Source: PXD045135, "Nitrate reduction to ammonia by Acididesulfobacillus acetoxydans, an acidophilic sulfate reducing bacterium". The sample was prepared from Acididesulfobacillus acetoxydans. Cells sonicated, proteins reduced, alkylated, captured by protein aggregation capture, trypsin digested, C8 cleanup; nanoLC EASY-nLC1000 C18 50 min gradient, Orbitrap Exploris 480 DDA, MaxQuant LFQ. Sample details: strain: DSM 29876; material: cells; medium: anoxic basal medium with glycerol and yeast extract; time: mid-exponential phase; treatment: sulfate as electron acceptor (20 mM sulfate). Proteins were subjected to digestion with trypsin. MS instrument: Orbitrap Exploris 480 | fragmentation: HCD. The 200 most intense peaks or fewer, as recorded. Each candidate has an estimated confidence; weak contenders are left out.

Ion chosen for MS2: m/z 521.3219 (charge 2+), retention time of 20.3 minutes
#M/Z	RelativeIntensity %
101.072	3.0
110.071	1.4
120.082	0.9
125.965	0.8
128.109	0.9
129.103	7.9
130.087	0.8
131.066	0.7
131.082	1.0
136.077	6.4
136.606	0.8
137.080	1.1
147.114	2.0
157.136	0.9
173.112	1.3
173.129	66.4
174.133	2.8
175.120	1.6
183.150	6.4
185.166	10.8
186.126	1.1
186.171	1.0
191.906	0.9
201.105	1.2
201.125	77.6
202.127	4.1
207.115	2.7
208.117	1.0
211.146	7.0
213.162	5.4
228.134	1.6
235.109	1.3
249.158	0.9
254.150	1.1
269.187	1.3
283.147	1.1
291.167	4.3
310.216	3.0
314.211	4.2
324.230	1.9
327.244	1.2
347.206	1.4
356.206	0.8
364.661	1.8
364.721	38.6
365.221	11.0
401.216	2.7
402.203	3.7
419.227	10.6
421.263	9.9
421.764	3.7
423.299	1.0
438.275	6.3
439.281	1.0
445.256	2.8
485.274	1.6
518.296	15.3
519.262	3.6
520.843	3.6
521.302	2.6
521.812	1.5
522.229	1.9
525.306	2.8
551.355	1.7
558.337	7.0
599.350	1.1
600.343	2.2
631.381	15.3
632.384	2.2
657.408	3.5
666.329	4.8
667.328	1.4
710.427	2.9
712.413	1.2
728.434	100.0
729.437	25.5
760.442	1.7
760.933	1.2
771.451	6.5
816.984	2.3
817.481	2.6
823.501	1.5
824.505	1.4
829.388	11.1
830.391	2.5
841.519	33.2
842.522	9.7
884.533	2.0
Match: TVLPLVQSGK (high, 99%)
PTMs: none | Monoisotopic mass: 1040.6230 Da | Mass error: +6.0 ppm | Protein's organism: Acididesulfobacillus acetoxydans | Precursor neutral mass: 1040.629 Da
Fragment ions: 147.114 [y1]; 291.167 [y3]; 419.227 [y4]; 518.296 [y5]; 631.381 [y6]; 728.434 [y7]; 364.721 [y7++]; 841.519 [y8]; 421.263 [y8++]; 201.125 [b2]; 314.211 [b3]; 129.103 [y1-H2O]; 130.087 [y1-NH3]; 186.126 [y2-H2O]; 401.216 [y4-H2O]; 402.203 [y4-NH3]; 710.427 [y7-H2O]; 356.206 [y7-NH3++]; 823.501 [y8-H2O]; 173.129 [a2]; 183.150 [int LP-CO]; 185.166 [int VL-CO]; 211.146 [int LP]; 213.162 [int VL]; 228.134 [int VQ]; 310.216 [int VLP]; 324.230 [int LPL]; 423.299 [int VLPL]; 438.275 [int PLVQ]; 525.306 [int PLVQS]; 101.072 [Q immonium]; 174.133 [a2 iso1]; 186.171 [int VL-CO iso1]; 202.127 [b2 iso1]; 365.221 [y7++ iso1]; 421.764 [y8++ iso1]; 439.281 [int PLVQ iso1]; 632.384 [y6 iso1]; 729.437 [y7 iso1]; 824.505 [y8-H2O iso1]; 842.522 [y8 iso1]
Likely co-fragmented peptide: GTLNVLQAAR (2+, m/z 521.81): 175.120 [y1]; 445.256 [y4]; 485.274 [b5]; 558.337 [y5]; 657.408 [y6]; 771.451 [y7]; 884.533 [y8]